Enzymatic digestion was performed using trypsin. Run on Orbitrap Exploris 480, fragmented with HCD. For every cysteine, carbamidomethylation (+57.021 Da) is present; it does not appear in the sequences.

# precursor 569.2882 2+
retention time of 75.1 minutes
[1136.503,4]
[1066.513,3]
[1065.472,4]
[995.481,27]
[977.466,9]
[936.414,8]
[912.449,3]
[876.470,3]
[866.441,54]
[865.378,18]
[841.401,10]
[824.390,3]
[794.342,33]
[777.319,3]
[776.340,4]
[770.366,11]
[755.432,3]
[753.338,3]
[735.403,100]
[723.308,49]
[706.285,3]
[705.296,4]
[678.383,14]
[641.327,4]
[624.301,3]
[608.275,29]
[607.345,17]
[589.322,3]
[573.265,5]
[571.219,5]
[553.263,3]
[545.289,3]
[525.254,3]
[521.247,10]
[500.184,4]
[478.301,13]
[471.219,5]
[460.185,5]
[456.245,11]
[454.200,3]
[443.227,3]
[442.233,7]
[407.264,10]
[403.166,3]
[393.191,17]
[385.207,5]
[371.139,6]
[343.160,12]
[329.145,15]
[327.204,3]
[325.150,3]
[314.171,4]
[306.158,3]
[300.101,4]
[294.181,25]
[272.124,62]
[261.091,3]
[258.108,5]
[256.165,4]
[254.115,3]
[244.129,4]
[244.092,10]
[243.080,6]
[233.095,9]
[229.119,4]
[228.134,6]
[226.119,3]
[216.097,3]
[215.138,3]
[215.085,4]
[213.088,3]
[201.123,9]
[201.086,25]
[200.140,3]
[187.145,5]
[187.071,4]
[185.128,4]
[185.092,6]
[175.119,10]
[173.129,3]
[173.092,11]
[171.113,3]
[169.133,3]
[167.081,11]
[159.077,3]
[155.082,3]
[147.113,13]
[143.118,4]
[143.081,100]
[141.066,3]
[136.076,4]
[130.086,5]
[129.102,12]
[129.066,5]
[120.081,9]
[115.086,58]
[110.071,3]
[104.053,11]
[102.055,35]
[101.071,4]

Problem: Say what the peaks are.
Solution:
ion	m/z
y1 +K	147.113
y2 +F	294.181
y3 +I	407.264
y4 +A	478.301
y5 +E	607.345
y6 +A	678.383
y7 +G	735.403
y8 +M	866.441
y9 +E	995.481
y10 +A	1066.513
b2 +AA	143.081
b3 +E	272.124
b4 +M	403.166
b5 +G	460.185
y1-H2O	129.102
y1-NH3	130.086
y9-H2O	977.466
y10-NH3++	525.254
b3-H2O	254.115
a2	115.086
a3	244.129
internal GA-CO	101.071
internal GA	129.066
internal AE-CO	173.092
internal AI	185.128
internal AE	201.086
internal EM-CO	233.095
internal EM-H2O	243.080
internal GAE	258.108
internal EM	261.091
internal EAI	314.171
internal GAEA	329.145
internal AEAI	385.207
immonium E	102.055
immonium M	104.053
immonium F	120.081

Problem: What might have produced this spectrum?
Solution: AAEMGAEAIFK [0.90]
Probably co-isolated: GGINEVAEAAADSQSMR (3+), giving y1 175.119, b3 228.134, y2 306.158, y3 393.191, b5 471.219, y4 521.247, b7 641.327, y6 723.308, b8 770.366, y7 794.342, b9 841.401, y8 865.378, y9 936.414, y11 1136.503